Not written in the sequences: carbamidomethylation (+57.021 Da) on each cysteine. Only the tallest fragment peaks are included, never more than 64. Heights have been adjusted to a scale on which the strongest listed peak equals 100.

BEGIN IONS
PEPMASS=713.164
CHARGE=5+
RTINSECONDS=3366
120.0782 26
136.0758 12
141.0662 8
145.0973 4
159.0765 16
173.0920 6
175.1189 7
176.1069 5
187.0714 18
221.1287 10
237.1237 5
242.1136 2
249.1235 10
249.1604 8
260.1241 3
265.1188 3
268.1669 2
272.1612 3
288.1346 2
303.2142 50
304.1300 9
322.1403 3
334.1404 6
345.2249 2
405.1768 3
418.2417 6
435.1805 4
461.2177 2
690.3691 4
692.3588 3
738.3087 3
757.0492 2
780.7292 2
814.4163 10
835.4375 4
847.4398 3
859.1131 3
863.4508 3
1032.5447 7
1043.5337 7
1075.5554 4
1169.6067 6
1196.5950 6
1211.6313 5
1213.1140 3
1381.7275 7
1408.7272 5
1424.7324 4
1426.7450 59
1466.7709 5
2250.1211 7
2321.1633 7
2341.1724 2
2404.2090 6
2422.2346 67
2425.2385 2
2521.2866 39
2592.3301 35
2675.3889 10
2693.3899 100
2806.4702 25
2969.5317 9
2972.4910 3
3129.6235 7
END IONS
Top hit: GEFTGTYITAVTATSN[Ammonia-loss]EIKESPLHGTQNTINKR
Confidence in the match: very low
Also possible: GEFTGTYITAVTATSNEIKESPLHGTQNTIN[Ammonia-loss]KR (very low); GEFTGTYITAVTATSNEIKESPLHGTQN[Ammonia-loss]TINKR (very low); GEFTGTYITAVTATSNEIKESPLHGTQ[Ammonia-loss]NTINKR (very low)
Peaks accounted for, taking the likeliest candidate: 2693.3899 (y25), 2422.2346 (y22), 303.2142 (y2), 2521.2866 (y23), 2592.3301 (y24), 120.0782 (imm. F), 2806.4702 (y26), 187.0714 (b2), 159.0765 (a2), 136.0758 (imm. Y), 221.1287 (internal-FT-CO), 249.1235 (internal-FT), 2675.3889 (y25-H2O), 2969.5317 (y27), 304.1300 (internal-GTY-H2O), 2250.1211 (y20), 175.1189 (y1), 2321.1633 (y21), 334.1404 (b3), 173.0920 (internal-TA), 2404.2090 (y22-H2O), 237.1237 (internal-TY-CO), 1211.6313 (y22^2), 145.0973 (internal-TA-CO), 272.1612 (internal-TAV), 260.1241 (internal-TGT), 322.1403 (internal-GTY), 265.1188 (internal-TY), 738.3087 (b7-H2O), 242.1136 (internal-TGT-H2O)

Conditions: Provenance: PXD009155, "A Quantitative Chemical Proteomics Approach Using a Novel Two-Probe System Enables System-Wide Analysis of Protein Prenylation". Organisms in this study: Homo sapiens and Mus musculus. The peptides result from digestion with trypsin. Recorded on Q Exactive.